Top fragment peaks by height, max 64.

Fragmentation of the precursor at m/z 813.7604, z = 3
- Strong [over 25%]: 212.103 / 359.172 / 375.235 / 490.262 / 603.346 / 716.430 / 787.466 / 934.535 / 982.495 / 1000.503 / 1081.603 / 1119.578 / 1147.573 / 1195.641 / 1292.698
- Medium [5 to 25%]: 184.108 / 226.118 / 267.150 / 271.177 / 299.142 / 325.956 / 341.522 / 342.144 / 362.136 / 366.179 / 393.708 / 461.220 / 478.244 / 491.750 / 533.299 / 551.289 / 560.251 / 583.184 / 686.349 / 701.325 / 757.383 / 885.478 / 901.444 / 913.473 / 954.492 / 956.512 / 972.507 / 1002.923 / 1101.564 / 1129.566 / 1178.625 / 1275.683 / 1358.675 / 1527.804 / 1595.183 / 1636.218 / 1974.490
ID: LSDRDVAGVSFPNFFALIDSLR
Match confidence: 0.99
Modified residues: none
Chemical formula: C111H171N29O33
Error: -0.0 ppm
Bonds covered: 13 of 21
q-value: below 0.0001
From protein: 3-phosphoshikimate 1-carboxyvinyltransferase (aroA, Q8KB71)
Organism: Chlorobaculum tepidum
Residues the ladder does not order: L1-V6, G8-V9, S20-R22
Fragment assignments: 184.108 = PN-CO internal, 212.103 = PN internal, 271.177 = y2-NH3, 359.172 = FPN internal, 366.179 = FFA internal, 375.235 = y3, 490.262 = y4, 491.750 = b10-H2O^2, 603.346 = y5, 686.349 = b6, 716.430 = y6, 757.383 = b7, 787.466 = y7, 885.478 = a9, 913.473 = b9, 934.535 = y8, 972.507 = a10, 982.495 = b10-H2O, 1000.503 = b10, 1081.603 = y9, 1119.578 = a11, 1129.566 = b11-H2O, 1147.573 = b11, 1178.625 = y10-NH3, 1195.641 = y10, 1275.683 = y11-NH3, 1292.698 = y11, 1358.675 = b13

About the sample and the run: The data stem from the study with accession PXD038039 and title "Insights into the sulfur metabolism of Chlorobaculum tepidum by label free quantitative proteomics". This sample is of Chlorobaculum tepidum TLS origin. Sample conditions: material: whole cell lysate; time: 20 hours post incubation. Cleavage enzyme: trypsin. Fragmented by HCD.